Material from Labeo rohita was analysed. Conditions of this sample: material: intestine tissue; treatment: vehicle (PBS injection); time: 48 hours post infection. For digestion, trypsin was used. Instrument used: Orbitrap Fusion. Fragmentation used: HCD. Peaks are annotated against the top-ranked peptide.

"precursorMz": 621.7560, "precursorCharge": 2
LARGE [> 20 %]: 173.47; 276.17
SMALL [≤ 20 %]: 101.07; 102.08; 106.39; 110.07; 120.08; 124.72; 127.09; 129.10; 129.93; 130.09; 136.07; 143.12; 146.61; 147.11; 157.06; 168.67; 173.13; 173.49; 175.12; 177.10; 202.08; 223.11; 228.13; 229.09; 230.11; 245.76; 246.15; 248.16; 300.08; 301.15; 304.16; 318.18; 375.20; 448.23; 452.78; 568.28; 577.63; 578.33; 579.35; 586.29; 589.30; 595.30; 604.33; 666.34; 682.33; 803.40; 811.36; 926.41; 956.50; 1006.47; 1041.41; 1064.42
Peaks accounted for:
y1 +R 175.12
y2 +A 246.15
y4 +AM 448.23
y5 +F 595.30
y6 +S 682.33
y7 +E 811.36
y8 +D 926.41
y9 +D 1041.41
b2 +SN 202.08
b3-NH3 300.08
Imm-F 120.08
Sequence: SNDDESFAMAR (99%)
Modified residues: none; Calculated mass: 1241.4983 Da; Precursor error: -0.7 ppm; Share of listed intensity explained: 21%; Measured neutral mass: 1241.497 Da; Residues whose order the peaks leave open: S1-N2, A8-M9